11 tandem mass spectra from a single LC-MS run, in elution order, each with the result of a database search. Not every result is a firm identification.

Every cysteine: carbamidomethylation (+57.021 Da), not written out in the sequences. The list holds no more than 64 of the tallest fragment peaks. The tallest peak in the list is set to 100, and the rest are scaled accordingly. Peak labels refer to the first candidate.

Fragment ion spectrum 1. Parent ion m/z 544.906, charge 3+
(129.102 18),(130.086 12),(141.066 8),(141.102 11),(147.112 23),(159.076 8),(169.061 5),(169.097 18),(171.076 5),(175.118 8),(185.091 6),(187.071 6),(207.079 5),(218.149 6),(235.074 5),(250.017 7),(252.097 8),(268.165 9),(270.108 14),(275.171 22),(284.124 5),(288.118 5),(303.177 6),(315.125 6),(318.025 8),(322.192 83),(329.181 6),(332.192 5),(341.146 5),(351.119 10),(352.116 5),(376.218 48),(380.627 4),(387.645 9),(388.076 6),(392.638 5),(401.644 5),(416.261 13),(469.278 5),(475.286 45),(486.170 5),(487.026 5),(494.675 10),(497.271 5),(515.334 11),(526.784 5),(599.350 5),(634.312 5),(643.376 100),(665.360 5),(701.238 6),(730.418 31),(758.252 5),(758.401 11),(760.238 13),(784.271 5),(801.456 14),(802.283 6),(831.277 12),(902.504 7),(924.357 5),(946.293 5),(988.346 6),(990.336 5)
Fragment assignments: y1-H2O at 129.102 | y1-NH3 at 130.086 | internal TG-H2O at 141.066 | internal PA-CO at 141.102 | y1 at 147.112 | internal TG at 159.076 | internal PA at 169.097 | b2-CH4SO at 171.076 | internal AD at 187.071 | a2 at 207.079 | y2 at 218.149 | b2 at 235.074 | internal PAV at 268.165 | internal DTA-H2O at 270.108 | y3 at 275.171 | internal ADP at 284.124 | internal DTA at 288.118 | y7^2 at 322.192 | internal AVTG at 329.181 | y4 at 376.218 | b3 at 388.076 | y5 at 475.286 | internal PAVTGA at 497.271 | y7 at 643.376 | y8 at 758.401 | b9 at 990.336
Call: M[Oxidation]SESLDTADPAVTGAK and an aluminium ion in place of three protons (+23.958 Da), position not fixed by the fragments
P(correct): 0.90
Also possible: none close

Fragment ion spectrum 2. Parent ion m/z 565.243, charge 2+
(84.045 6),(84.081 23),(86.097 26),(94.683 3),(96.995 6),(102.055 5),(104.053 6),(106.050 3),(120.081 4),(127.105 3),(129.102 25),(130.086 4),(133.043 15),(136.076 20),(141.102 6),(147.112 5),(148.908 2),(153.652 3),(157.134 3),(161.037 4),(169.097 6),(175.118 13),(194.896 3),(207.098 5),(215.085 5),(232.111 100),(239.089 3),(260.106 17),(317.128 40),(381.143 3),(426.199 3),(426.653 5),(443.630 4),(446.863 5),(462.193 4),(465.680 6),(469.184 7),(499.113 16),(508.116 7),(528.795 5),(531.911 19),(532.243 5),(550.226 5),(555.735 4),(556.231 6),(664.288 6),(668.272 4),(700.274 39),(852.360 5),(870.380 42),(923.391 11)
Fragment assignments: L/I immonium at 86.097 | y1 at 106.050 | a1 at 133.043 | y2 at 207.098 | a2 at 232.111 | b2 at 260.106 | b3 at 317.128 | y7 at 700.274 | y9 at 870.380 | b9 at 923.391
Call: CVGLPSATDTS plus a sodium ion in place of a proton (+21.982 Da), site not determined
P(correct): 0.90
Also possible: none close

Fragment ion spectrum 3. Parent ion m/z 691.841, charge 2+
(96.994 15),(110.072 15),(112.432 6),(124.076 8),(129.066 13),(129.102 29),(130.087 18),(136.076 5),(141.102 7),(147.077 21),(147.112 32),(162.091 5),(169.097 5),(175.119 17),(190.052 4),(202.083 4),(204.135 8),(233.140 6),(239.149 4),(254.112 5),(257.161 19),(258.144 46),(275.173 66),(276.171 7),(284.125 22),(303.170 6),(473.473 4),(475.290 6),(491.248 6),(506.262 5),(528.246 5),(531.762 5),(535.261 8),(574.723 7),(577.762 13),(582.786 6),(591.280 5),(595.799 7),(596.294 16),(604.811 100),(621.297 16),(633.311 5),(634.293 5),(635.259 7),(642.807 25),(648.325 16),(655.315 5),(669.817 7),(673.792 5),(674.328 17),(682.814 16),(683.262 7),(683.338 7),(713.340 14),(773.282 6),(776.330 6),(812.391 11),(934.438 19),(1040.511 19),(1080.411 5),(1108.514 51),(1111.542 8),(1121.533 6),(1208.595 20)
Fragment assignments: y1-H2O at 129.102 | y1-NH3 at 130.087 | internal PA-CO at 141.102 | a2 at 147.077 | y1 at 147.112 | internal PA at 169.097 | b3-H2O at 254.112 | y2-H2O at 257.161 | y2-NH3 at 258.144 | y2 at 275.173 | internal PAD at 284.125 | y11-H2O^2 at 595.799 | y11-NH3^2 at 596.294 | y11^2 at 604.811 | y12^2 at 648.325 | precursor-NH3^2 at 683.338 | y6 at 713.340 | y9 at 1040.511 | b11 at 1108.514 | y10 at 1111.542 | y11 at 1208.595
Call: SSPADLVTVTDQK, carrying a sodium ion in place of a proton (+21.982 Da) at an undetermined site
P(correct): 0.90
Also possible: none close

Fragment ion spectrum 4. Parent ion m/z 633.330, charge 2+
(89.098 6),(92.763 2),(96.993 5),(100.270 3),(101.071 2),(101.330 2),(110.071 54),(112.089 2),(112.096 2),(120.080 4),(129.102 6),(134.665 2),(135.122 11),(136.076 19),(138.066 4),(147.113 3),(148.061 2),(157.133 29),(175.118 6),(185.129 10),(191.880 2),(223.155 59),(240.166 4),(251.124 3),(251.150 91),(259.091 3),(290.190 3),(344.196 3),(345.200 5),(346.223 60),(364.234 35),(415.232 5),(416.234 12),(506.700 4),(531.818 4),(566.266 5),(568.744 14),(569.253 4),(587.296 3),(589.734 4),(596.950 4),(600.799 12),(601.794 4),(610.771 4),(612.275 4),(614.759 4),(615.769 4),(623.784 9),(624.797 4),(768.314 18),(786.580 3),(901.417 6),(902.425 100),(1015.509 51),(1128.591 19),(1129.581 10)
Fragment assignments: H immonium at 110.071 | Y immonium at 136.076 | y1 at 175.118 | a2 at 223.155 | b2 at 251.150 | b3-H2O at 346.223 | b3 at 364.234 | y6 at 902.425 | y7 at 1015.509 | y8 at 1128.591
Call: HLLYERWAR and a sodium ion in place of a proton (+21.982 Da), position not fixed by the fragments
P(correct): 0.90
Also possible: none close

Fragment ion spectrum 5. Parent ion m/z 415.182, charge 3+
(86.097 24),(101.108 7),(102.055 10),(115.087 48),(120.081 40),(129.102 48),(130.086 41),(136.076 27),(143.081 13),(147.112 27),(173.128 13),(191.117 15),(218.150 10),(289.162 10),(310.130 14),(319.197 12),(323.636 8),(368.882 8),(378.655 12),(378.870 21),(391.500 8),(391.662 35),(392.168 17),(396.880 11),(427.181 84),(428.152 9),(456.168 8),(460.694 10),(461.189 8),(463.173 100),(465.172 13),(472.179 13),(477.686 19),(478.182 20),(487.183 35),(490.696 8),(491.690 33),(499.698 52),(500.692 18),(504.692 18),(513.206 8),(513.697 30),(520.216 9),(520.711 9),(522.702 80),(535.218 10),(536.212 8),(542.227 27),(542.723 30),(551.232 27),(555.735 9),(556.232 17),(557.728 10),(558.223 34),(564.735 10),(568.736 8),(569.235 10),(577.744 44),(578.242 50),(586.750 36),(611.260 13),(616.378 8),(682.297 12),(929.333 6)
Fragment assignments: K immonium at 101.108 | a2 at 115.087 | F immonium at 120.081 | y1-H2O at 129.102 | y1-NH3 at 130.086 | Y immonium at 136.076 | b2 at 143.081 | y1 at 147.112 | y2 at 218.150 | y3 at 319.197 | y10^3 at 391.500 | y8-H2O^2 at 460.694 | y8-NH3^2 at 461.189 | y9-H2O^2 at 542.227 | y9-NH3^2 at 542.723 | y9^2 at 551.232 | y10-H2O^2 at 577.744 | y10-NH3^2 at 578.242 | y10^2 at 586.750
Call: AAYFGVYDTAK with a calcium ion in place of two protons (+37.947 Da); the site is not settled
P(correct): 0.90
Also possible: none close

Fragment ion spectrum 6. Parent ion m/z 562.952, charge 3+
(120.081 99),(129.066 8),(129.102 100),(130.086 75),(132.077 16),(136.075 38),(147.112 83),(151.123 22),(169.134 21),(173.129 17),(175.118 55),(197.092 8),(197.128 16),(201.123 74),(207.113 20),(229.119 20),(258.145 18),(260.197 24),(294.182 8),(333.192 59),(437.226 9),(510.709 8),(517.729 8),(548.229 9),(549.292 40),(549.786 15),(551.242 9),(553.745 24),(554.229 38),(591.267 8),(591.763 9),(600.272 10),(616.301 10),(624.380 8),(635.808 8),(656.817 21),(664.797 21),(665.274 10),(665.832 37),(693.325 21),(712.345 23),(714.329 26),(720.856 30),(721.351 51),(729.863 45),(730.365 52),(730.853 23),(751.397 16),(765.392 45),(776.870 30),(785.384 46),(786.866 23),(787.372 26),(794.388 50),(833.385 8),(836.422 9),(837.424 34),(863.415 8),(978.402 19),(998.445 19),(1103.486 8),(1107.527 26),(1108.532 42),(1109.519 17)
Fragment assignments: y1-H2O at 129.102 | y1-NH3 at 130.086 | y1 at 147.112 | a2 at 201.123 | b2 at 229.119 | y2 at 260.197 | y9-NH3^2 at 551.242 | y10^2 at 616.301 | y11^2 at 665.832 | b12^2 at 714.329 | y12-H2O^2 at 720.856 | y12-NH3^2 at 721.351 | y12^2 at 729.863 | y12^2+i at 730.365 | y6 at 751.397 | y13-H2O^2 at 785.384 | y13^2 at 794.388
Call: VEQVLSLEPQHELK + a calcium ion in place of two protons (+37.947 Da) (site open)
P(correct): 0.90
Also possible: none close

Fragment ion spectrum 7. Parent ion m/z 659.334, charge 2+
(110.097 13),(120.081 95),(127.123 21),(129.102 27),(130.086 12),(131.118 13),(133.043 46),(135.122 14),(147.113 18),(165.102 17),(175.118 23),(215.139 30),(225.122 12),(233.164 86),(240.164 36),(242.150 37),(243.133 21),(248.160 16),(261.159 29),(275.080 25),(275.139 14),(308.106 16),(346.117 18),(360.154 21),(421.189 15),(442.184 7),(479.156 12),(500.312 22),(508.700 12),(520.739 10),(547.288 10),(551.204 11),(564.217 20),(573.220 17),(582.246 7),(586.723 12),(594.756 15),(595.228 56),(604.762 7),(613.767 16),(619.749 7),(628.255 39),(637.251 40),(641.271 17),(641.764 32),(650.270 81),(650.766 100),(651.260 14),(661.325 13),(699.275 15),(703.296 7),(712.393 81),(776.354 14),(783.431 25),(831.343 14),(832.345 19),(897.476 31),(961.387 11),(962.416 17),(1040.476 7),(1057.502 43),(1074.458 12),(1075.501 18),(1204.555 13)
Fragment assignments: F immonium at 120.081 | C(cam) immonium at 133.043 | y1-H2O at 135.122 | a2 at 233.164 | y2 at 240.164 | b2 at 261.159 | internal CNA at 346.117 | internal PDF at 360.154 | b3 at 421.189 | y4 at 500.312 | y9-NH3^2 at 520.739 | y6 at 712.393 | y7 at 783.431 | y8 at 897.476 | y9-NH3 at 1040.476 | y9 at 1057.502
Call: IFCNAPDFISK[Label:13C(6)]
P(correct): 0.99
Also possible: none close

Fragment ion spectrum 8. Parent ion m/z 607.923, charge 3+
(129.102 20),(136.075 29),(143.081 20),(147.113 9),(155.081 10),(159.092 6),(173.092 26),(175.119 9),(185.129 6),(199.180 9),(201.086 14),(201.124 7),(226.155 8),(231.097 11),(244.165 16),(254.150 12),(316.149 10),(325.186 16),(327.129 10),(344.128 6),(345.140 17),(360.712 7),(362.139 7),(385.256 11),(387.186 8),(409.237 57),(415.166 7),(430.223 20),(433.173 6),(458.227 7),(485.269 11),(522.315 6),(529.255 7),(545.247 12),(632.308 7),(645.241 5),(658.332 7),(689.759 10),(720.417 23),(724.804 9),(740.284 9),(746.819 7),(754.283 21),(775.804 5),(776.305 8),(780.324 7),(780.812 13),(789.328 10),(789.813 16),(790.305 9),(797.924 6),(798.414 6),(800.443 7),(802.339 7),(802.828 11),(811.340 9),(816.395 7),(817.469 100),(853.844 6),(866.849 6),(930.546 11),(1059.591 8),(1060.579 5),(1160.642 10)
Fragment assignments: y1-H2O at 129.102 | Y immonium at 136.075 | y1 at 147.113 | a2 at 173.092 | b2 at 201.086 | y2-H2O at 226.155 | y2 at 244.165 | y12^2 at 746.819 | y13-H2O^2 at 802.339 | y13-NH3^2 at 802.828 | y13^2 at 811.340 | y14-H2O^2 at 866.849
Call: AEEYEFLTPMEEAPK, carrying a calcium ion in place of two protons (+37.947 Da) at an undetermined site
P(correct): 0.40
Also possible: none of these 0.60

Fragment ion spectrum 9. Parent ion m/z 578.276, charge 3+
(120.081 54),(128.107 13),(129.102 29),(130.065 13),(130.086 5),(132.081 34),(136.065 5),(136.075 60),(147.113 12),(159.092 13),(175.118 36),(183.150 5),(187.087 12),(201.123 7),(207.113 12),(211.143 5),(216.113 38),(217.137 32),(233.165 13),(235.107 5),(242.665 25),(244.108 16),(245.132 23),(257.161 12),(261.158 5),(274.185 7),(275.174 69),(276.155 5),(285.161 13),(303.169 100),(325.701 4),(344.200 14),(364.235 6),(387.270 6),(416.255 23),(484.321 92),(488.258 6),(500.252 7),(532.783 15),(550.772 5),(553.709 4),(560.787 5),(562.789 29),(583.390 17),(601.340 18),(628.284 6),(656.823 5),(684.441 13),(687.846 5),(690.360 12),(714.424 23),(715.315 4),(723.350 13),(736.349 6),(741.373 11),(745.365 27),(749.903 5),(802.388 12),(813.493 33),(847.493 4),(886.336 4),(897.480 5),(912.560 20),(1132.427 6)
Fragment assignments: Y immonium at 136.075 | W immonium at 159.092 | y1 at 175.118 | a2 at 216.113 | y4^2 at 242.665 | b2 at 244.108 | y2-NH3 at 257.161 | y2 at 274.185 | y3 at 387.270 | y4 at 484.321 | y5 at 583.390 | y6 at 684.441 | y11^2 at 687.846 | y12-H2O^2 at 736.349 | y12^2 at 745.365 | y7 at 847.493 | b7 at 886.336 | b9-H2O at 1132.427
Call: GWDENVYYTVPLVR with a sodium ion in place of a proton (+21.982 Da); the site is not settled
P(correct): 0.90
Also possible: none close

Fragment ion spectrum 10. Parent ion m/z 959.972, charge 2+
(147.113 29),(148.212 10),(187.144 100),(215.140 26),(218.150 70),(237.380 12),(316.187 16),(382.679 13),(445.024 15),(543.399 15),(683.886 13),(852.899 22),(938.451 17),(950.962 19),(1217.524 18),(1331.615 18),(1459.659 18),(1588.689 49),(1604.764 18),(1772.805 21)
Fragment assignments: y1 at 147.113 | a2 at 187.144 | b2 at 215.140 | y2 at 218.150 | b3 at 316.187 | y14^2 at 852.899 | precursor-H2O^2 at 950.962 | b10 at 1217.524 | b12 at 1459.659 | b13 at 1588.689 | b15 at 1772.805
Call: TITFEQFQEALEELAK and a sodium ion in place of a proton (+21.982 Da), position not fixed by the fragments
P(correct): 0.40
Also possible: none of these 0.60

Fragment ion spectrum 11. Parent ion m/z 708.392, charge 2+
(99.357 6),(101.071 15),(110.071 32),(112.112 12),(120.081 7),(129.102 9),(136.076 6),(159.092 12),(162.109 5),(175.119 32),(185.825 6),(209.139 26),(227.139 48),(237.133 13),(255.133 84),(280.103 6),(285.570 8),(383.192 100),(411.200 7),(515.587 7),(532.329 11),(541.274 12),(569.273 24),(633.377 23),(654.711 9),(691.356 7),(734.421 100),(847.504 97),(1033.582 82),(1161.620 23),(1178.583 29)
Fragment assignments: Q immonium at 101.071 | a1 at 112.112 | W immonium at 159.092 | y1 at 175.119 | a2 at 227.139 | b2 at 255.133 | b3 at 383.192 | y4 at 532.329 | a4 at 541.274 | b4 at 569.273 | y5 at 633.377 | y6 at 734.421 | y7 at 847.504 | y8 at 1033.582
Call: [Delta:H(2)C(2)]-LDQWLTTMLLR
P(correct): 0.90
Also possible: none close

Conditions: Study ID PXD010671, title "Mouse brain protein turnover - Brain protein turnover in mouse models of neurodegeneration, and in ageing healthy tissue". The biological source of the sample is Mus musculus. Recorded for this sample: medium: heavy lysine (13C6-lysine) diet. The peptides come from proteins digested with trypsin. Spectra from Q Exactive, fragmentation method HCD.